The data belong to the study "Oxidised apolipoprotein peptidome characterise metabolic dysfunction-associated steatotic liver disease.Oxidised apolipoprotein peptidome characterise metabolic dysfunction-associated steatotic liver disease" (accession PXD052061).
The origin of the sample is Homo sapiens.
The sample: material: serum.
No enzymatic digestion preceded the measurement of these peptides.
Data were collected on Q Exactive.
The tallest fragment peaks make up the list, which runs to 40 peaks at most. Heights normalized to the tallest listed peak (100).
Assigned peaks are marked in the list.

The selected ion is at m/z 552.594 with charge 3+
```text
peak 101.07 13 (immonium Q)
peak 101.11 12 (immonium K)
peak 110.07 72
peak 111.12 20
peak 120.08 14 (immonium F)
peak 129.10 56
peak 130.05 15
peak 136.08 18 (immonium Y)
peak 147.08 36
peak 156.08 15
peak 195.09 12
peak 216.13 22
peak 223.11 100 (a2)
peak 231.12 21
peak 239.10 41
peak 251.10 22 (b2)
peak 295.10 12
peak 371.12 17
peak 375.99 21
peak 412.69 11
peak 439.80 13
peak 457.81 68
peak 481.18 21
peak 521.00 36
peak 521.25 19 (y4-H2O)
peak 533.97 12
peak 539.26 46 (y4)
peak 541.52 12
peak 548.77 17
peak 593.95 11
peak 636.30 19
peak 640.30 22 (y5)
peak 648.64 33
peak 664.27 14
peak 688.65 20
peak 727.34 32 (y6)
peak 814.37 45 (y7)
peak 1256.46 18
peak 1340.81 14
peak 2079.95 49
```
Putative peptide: SYSKQFTSSTSYNR
Probability: 0.90
Calculated monoisotopic mass: 1654.7587 Da
Matched intensity: 32%
Bonds covered: 5 of 13
Protein: Fibrinogen alpha chain (FGA, P02671)
Position in protein: 578-591
Protein's organism: Homo sapiens